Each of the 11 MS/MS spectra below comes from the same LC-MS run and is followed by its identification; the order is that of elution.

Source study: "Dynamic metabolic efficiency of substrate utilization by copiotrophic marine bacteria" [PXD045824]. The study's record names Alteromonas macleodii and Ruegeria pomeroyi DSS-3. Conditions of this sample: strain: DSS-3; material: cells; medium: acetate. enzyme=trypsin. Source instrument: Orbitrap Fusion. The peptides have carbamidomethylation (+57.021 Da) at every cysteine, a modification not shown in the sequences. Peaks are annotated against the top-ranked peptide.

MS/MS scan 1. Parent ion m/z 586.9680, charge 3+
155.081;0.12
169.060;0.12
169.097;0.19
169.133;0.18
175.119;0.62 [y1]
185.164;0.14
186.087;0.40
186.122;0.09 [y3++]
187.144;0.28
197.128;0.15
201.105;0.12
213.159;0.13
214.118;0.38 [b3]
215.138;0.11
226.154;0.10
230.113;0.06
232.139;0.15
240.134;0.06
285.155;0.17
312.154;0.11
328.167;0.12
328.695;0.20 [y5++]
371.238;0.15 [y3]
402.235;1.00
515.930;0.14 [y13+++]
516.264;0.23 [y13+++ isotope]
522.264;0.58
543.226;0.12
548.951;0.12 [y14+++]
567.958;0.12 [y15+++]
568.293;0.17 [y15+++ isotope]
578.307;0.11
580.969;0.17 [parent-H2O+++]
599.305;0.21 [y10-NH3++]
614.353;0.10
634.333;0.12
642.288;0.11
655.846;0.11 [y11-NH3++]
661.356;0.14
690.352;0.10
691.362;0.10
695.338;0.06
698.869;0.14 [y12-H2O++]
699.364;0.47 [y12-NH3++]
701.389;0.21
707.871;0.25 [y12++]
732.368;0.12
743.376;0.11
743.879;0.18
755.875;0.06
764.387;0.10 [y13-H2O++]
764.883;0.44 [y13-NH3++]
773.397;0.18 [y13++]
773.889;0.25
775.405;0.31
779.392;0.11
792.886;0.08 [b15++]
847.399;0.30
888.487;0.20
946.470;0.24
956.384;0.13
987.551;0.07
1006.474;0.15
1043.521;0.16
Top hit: GGVMSITGERDREPVR
Est. probability: 0.90
Calculated mass: 1757.8843 Da | Backbone bonds with an ion: 7 of 15 | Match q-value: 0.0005 | Order not fixed by the main ion series: S5-D11, R12-E13, P14-V15
Likely interfering peptide: MPVDCAVPGTK, 2+, precursor 587.78. Ions: 328.17 b3, 402.24 y4, 732.37 y7, 847.40 y8, 946.47 y9, 1043.52 y10

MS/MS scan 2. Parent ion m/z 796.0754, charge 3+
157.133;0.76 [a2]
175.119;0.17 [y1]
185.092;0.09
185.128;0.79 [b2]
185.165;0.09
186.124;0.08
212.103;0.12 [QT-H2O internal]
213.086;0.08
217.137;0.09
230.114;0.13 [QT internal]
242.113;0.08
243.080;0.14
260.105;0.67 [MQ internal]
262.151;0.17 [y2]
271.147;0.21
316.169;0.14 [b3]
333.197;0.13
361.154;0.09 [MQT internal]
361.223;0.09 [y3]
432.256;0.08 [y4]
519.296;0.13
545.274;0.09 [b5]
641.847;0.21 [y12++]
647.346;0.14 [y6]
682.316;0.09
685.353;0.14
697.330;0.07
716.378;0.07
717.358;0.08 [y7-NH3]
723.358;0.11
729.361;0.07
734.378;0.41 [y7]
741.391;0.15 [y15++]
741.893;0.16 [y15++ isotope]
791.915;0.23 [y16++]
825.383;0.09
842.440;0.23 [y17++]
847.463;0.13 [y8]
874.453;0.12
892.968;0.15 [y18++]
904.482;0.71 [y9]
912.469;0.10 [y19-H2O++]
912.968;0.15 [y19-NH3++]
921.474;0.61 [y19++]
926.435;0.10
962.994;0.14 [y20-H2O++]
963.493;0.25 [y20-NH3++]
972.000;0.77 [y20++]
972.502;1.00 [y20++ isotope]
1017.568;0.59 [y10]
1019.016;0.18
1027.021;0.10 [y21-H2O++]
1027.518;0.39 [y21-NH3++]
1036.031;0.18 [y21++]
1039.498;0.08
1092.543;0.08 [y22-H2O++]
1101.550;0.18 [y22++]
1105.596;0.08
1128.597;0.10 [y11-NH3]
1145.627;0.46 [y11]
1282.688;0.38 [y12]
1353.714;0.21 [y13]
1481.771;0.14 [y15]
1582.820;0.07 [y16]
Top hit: ALMQTGTTTGAAHQLGLSQSAVSR
Est. probability: 0.99
Calculated mass: 2385.2071 Da | Backbone bonds with an ion: 20 of 23 | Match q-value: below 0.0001 | Order not fixed by the main ion series: A1-L2, G10-A11, Q19-S20

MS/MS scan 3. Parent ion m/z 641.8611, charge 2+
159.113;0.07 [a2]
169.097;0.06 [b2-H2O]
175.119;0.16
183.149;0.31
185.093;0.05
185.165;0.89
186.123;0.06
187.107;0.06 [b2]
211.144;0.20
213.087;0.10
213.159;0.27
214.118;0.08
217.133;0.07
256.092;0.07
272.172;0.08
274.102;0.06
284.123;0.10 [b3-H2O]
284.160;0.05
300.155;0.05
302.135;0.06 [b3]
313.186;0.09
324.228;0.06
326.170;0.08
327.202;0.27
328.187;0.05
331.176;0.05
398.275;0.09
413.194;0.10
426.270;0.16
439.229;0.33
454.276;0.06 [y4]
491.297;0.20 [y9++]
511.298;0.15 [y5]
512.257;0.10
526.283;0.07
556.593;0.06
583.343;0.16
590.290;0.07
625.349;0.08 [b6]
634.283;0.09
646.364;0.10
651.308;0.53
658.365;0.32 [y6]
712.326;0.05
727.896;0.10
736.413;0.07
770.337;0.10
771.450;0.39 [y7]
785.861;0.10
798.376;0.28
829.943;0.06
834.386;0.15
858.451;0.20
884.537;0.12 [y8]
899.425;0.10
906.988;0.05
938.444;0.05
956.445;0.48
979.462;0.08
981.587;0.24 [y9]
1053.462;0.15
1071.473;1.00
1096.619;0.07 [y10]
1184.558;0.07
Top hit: VSDPIIFGHAVK
Est. probability: 0.99
Calculated mass: 1281.7081 Da | Backbone bonds with an ion: 7 of 11 | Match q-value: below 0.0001 | Order not fixed by the main ion series: V1-S2, H9-K12
Likely interfering peptide: VIDGTFPDYTR, 2+, precursor 642.32. Ions: 175.12 y1, 213.16 b2, 328.19 b3, 439.23 y3, 651.31 y5, 798.38 y6, 899.43 y7, 956.45 y8, 1071.47 y9, 1184.56 y10

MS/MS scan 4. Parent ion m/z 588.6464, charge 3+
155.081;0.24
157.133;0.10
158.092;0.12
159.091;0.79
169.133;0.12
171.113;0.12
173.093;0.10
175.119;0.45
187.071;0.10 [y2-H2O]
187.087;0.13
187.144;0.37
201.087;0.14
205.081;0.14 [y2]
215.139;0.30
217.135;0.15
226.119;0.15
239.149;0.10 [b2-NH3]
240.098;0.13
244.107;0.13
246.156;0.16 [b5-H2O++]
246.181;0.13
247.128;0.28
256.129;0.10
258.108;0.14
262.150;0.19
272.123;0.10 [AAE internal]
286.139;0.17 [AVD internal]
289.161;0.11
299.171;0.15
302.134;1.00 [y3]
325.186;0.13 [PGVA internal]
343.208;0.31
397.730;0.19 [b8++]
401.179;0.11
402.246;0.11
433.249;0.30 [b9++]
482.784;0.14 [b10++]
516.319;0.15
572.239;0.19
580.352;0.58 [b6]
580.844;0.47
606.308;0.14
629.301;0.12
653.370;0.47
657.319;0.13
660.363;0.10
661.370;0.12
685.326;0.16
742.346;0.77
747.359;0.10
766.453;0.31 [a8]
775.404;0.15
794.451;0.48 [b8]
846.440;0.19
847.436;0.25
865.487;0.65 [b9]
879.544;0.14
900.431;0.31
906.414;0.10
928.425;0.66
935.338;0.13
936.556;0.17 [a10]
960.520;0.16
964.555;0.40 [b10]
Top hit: VRPGVAVDAVVAAEQPGE
Est. probability: 0.90
Calculated mass: 1762.9214 Da | Backbone bonds with an ion: 6 of 17 | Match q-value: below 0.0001 | Order not fixed by the main ion series: V1-A6, V7-D8, V11-Q15, G17-E18

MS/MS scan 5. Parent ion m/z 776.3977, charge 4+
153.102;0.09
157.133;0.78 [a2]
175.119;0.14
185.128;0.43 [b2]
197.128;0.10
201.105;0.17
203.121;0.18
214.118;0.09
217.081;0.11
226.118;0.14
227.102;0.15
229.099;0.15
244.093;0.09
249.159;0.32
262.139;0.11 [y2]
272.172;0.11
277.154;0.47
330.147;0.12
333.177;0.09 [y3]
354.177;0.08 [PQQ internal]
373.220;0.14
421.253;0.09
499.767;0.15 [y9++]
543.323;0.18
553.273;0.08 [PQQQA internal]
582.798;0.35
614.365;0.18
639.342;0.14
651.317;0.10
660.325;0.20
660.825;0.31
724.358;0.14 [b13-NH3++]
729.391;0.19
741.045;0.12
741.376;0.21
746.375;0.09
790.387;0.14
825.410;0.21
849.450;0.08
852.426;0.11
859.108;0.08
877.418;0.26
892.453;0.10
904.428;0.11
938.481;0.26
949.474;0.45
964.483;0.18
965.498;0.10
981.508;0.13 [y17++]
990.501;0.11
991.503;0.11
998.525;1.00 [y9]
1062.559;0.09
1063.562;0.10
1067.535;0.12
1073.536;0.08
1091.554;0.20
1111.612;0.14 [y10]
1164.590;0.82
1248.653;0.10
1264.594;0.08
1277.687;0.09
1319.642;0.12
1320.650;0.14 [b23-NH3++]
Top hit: ALTDQAQNLWHVSNLYHIPQQQALADK
Est. probability: 0.90
Calculated mass: 3101.5683 Da | Backbone bonds with an ion: 6 of 26 | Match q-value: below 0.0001 | Order not fixed by the main ion series: A1-L2, T3-W10, H11-H17, P19-L24, D26-K27
Likely interfering peptide: GFGTVGAQASPAGYLGYDAGLTPR, 3+, precursor 776.05. Ions: 175.12 y1, 272.17 y2, 373.22 y3, 543.32 y5, 614.37 y6, 729.39 y7, 892.45 y8, 949.47 y9, 1062.56 y10, 1264.59 b14

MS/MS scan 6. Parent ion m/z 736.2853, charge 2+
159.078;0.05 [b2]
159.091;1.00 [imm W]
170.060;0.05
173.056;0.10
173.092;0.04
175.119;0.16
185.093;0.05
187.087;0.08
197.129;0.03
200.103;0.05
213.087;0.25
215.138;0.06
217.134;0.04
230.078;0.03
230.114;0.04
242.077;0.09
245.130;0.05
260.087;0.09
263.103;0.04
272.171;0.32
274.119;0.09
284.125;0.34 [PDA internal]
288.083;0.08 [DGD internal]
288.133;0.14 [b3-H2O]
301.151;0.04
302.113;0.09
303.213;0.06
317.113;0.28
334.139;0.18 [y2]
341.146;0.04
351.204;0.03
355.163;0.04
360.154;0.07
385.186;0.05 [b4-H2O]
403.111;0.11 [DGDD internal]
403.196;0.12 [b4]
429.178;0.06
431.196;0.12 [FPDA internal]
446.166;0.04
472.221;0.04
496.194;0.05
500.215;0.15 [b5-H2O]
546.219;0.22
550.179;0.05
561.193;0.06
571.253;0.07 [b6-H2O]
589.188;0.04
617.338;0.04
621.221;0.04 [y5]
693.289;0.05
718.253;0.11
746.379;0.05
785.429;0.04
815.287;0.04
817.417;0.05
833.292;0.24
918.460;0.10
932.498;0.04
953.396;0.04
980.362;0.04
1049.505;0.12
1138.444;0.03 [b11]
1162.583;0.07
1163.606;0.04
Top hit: ASFPDAFDGDDWE
Est. probability: 0.90
Calculated mass: 1470.5576 Da | Backbone bonds with an ion: 4 of 12 | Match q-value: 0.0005 | Order not fixed by the main ion series: A1-S2, F3-P4, D5-D8, G9-D11, W12-E13

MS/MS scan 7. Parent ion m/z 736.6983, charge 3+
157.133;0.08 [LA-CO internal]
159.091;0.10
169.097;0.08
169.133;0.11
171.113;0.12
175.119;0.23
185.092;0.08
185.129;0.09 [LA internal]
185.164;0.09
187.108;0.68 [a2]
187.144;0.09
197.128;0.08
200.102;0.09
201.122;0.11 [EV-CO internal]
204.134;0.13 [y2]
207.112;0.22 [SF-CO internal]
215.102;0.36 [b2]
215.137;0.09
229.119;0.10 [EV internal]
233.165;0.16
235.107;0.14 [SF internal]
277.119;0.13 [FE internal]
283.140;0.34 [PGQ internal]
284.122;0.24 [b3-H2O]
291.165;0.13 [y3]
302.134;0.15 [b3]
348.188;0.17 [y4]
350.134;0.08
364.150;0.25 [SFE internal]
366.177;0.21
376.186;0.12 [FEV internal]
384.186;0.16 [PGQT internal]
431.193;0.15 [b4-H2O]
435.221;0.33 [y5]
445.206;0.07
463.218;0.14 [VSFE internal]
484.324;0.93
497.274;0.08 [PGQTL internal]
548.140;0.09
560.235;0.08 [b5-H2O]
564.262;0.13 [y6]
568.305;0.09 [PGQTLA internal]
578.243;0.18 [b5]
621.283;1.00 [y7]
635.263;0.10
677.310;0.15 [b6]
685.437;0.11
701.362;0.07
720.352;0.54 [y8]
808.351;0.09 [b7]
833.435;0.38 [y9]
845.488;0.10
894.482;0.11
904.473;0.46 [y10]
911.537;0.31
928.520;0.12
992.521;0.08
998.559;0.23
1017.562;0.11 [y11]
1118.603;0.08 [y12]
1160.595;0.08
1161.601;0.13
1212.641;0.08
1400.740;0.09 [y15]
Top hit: DVSFEVMPGQTLALVGESGSGK
Est. probability: 0.99
Calculated mass: 2207.0780 Da | Backbone bonds with an ion: 16 of 21 | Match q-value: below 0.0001 | Order not fixed by the main ion series: D1-V2, F4-E5, P8-Q10, G21-K22

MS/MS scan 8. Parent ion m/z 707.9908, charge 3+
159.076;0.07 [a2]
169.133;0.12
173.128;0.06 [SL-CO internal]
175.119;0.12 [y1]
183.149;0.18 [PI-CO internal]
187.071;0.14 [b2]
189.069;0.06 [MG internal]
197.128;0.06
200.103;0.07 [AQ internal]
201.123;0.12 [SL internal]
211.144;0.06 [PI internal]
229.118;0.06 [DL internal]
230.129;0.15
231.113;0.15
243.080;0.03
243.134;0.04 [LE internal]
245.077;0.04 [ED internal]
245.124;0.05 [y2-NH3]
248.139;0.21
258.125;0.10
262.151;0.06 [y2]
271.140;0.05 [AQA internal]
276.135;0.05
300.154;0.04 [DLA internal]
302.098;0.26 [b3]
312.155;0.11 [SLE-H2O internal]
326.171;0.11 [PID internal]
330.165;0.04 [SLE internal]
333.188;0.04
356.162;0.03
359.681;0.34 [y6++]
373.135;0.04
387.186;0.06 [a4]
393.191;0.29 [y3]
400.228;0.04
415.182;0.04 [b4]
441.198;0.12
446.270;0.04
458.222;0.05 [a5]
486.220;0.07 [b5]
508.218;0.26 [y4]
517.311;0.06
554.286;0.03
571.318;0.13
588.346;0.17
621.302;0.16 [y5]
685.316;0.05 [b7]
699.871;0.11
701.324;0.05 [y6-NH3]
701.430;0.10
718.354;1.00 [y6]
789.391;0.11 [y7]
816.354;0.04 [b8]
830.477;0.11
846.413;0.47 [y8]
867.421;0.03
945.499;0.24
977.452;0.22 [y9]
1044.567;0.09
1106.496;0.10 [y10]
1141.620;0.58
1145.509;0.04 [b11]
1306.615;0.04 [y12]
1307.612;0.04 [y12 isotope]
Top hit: GEDLAQAMSLEMGAPIDMSR
Est. probability: 0.99
Calculated mass: 2120.9541 Da | Backbone bonds with an ion: 16 of 19 | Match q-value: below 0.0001 | Order not fixed by the main ion series: G1-E2, Q6-A7, S9-L10
Likely interfering peptide: QFPVDEIAALASR, 2+, precursor 708.88. Ions: 276.14 b2, 333.19 y3, 446.27 y4, 517.31 y5, 588.35 y6, 701.43 y7, 830.48 y8, 945.50 y9, 1044.57 y10, 1141.62 y11

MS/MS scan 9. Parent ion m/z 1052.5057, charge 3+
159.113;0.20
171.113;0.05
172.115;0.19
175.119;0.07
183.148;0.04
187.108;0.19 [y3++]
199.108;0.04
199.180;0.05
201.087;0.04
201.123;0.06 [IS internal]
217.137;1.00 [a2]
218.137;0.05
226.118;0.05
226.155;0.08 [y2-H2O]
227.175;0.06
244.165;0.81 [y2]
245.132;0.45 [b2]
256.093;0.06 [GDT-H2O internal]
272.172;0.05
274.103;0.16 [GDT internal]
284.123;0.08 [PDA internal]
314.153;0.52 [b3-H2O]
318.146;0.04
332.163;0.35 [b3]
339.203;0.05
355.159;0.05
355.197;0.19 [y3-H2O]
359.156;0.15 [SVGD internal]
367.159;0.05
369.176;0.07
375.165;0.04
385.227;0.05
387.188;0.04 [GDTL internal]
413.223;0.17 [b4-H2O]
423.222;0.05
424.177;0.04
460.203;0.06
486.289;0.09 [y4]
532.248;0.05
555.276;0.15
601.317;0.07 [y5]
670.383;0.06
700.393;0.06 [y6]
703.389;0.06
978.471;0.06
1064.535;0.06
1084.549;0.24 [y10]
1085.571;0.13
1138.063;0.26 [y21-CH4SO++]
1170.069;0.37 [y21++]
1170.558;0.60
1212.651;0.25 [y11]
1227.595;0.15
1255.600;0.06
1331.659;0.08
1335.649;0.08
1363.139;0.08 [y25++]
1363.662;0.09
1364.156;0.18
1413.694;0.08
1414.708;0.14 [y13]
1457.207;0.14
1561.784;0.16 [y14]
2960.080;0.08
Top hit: MISVGDTLPDATFM(+15.99)VFSDKGPETVDLEPK
Est. probability: 0.90
Calculated mass: 3154.5090 Da | Backbone bonds with an ion: 13 of 28 | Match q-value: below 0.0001 | Order not fixed by the main ion series: M1-I2, G5-L8, P9-V15, S17-D18, G20-T23, P28-K29

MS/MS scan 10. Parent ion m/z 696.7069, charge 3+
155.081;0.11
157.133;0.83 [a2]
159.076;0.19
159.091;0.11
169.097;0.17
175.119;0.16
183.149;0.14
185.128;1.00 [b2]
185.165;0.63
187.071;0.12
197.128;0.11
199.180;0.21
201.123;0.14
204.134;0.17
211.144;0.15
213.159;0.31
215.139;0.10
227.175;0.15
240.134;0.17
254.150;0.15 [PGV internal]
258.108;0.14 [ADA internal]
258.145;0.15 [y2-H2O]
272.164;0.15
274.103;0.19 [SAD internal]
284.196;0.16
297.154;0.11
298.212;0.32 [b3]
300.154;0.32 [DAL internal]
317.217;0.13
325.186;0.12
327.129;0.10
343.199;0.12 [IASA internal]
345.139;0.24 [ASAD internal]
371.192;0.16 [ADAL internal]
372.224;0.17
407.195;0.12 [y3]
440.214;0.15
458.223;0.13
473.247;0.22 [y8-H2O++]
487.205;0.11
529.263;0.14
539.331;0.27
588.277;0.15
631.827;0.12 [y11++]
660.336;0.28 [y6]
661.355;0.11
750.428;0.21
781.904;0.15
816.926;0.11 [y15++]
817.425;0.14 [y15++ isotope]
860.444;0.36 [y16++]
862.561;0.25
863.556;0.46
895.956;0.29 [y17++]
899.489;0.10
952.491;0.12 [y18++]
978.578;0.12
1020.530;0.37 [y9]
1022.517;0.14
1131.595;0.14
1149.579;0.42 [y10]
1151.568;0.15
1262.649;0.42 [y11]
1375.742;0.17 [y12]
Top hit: ALIASADALIEGFRPGVMEK
Est. probability: 0.99
Calculated mass: 2087.1085 Da | Backbone bonds with an ion: 10 of 19 | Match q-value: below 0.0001 | Order not fixed by the main ion series: A1-L2, A6-A8, G12-R14, P15-V17, M18-K20

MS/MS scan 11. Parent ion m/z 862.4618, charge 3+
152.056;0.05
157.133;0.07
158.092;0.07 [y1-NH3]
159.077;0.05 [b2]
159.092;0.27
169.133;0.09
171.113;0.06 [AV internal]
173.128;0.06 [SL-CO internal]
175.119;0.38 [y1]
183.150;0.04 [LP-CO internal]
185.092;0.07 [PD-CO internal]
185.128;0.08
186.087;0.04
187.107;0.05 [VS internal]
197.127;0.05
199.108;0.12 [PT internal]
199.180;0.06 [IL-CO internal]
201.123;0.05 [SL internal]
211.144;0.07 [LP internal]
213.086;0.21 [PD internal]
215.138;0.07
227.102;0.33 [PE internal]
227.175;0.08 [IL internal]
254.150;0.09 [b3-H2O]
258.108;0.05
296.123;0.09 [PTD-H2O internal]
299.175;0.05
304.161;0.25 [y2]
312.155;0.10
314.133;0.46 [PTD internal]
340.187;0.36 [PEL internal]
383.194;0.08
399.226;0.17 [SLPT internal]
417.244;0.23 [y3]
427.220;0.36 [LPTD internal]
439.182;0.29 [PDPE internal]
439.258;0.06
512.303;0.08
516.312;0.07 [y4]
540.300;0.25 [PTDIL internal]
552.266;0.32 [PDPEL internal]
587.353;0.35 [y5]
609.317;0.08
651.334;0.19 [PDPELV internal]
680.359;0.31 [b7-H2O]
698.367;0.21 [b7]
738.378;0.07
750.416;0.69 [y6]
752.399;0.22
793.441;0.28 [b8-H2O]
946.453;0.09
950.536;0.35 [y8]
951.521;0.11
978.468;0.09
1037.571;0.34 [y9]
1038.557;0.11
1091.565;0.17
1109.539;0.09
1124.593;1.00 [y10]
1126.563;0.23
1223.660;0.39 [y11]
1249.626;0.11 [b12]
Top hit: ASLPTDILPDPELVSSSLYAVLER
Est. probability: 0.99
Calculated mass: 2584.3636 Da | Backbone bonds with an ion: 13 of 23 | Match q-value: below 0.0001 | Order not fixed by the main ion series: A1-S2, L3-I7, L8-E12, S17-L18